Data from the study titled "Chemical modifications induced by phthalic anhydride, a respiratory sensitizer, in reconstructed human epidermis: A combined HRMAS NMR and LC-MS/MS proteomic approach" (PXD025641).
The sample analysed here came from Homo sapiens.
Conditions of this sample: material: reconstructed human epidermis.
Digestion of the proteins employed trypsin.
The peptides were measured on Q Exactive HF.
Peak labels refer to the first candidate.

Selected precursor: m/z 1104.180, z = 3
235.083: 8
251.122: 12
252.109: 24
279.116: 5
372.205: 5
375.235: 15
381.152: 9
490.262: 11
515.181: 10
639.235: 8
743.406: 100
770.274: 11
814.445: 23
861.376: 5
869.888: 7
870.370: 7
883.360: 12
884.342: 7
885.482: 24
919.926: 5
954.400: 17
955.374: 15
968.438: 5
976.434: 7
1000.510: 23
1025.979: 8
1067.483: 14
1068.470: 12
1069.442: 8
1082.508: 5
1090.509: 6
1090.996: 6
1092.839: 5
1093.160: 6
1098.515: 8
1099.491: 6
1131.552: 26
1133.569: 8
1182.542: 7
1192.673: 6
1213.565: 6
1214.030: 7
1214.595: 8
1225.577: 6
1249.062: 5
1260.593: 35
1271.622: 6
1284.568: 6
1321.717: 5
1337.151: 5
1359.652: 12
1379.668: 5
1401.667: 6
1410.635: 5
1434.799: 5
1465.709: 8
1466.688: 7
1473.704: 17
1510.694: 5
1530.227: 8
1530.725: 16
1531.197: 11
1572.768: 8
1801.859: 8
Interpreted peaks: {"b2-17": 235.083, "b2": 252.109, "y7(2+)": 372.205, "y3": 375.235, "b3": 381.152, "y4": 490.262, "b5": 639.235, "y7": 743.406, "b6": 770.274, "y8": 814.445, "b16-17(2+)": 861.376, "b16(2+)": 869.888, "b7": 883.360, "y9": 885.482, "b8": 954.400, "b18(2+)": 976.434, "y10": 1000.510, "b19(2+)": 1025.979, "b9": 1067.483, "b20(2+)": 1090.509, "parent-17(3+)": 1098.515, "y11": 1131.552, "y24(2+)": 1214.595, "b23(2+)": 1249.062, "y12": 1260.593, "b24(2+)": 1284.568, "y13": 1359.652, "y28(2+)": 1465.709, "y14": 1473.704, "y29(2+)": 1530.227, "y29(2+) iso1": 1530.725, "y15": 1572.768, "y18": 1801.859}
Candidate: NHEEEMLALRGQTGGDVNVEMDAAPGVDLSR, probability 0.90
PTMs: none
Elemental formula: C135H220N42O51S2
Cleavages seen: 19 of 30
Source protein: Keratin, type I cytoskeletal 16 (KRT16, P08779)
Protein's organism: Homo sapiens